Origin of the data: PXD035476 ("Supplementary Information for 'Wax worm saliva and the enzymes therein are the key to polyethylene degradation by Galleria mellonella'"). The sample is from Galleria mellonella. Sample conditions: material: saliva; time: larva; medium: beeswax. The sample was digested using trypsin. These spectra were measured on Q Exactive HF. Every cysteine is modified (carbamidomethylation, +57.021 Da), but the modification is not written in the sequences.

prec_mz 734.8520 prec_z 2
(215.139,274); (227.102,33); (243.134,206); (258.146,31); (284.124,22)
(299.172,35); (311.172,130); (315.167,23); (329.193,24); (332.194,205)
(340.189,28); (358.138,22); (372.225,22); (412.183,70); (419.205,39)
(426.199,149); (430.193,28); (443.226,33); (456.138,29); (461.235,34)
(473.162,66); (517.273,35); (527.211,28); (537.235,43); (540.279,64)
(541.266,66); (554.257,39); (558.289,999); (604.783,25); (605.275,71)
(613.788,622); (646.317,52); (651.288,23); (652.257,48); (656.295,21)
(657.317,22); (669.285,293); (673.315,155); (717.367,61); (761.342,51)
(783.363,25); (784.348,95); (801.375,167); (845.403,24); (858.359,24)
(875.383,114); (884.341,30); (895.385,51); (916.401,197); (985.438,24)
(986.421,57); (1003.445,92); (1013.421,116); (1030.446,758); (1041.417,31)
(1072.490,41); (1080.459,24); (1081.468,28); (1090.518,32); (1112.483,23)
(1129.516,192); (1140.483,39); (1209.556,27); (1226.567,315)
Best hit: IEPVNDQDPEGQK (near certain, 99%)
Modifications: none | Formula: C61H97N17O25 | Theoretical neutral mass: 1467.6842 Da | Intensity explained: 83% | Protein's organism: Galleria mellonella | Order taken from the database: I1-E2, G11-K13
Identified fragments:
(215.139,274) a2; (227.102,33) int EP; (243.134,206) b2; (258.146,31) y2-NH3; (284.124,22) int PEG
(299.172,35) ?; (311.172,130) int PVN; (315.167,23) y3-NH3; (329.193,24) ?; (332.194,205) y3
(340.189,28) b3; (358.138,22) int NDQ; (372.225,22) ?; (412.183,70) int PEGQ; (419.205,39) ?
(426.199,149) int PVND; (430.193,28) ?; (443.226,33) y4-H2O; (456.138,29) ?; (461.235,34) y4
(473.162,66) int NDQD; (517.273,35) ?; (527.211,28) ?; (537.235,43) ?; (540.279,64) y5-H2O
(541.266,66) y5-NH3; (554.257,39) int PVNDQ; (558.289,999) y5; (604.783,25) y11-H2O 2+; (605.275,71) y11-NH3 2+
(613.788,622) y11 2+; (646.317,52) ?; (651.288,23) ?; (652.257,48) ?; (656.295,21) y6-NH3
(657.317,22) ?; (669.285,293) int PVNDQD; (673.315,155) y6; (717.367,61) ?; (761.342,51) ?
(783.363,25) y7-H2O; (784.348,95) y7-NH3; (801.375,167) y7; (845.403,24) ?; (858.359,24) ?
(875.383,114) ?; (884.341,30) ?; (895.385,51) ?; (916.401,197) y8; (985.438,24) ?
(986.421,57) ?; (1003.445,92) ?; (1013.421,116) y9-NH3; (1030.446,758) y9; (1041.417,31) ?
(1072.490,41) ?; (1080.459,24) ?; (1081.468,28) ?; (1090.518,32) ?; (1112.483,23) y10-NH3
(1129.516,192) y10; (1140.483,39) ?; (1209.556,27) ?; (1226.567,315) y11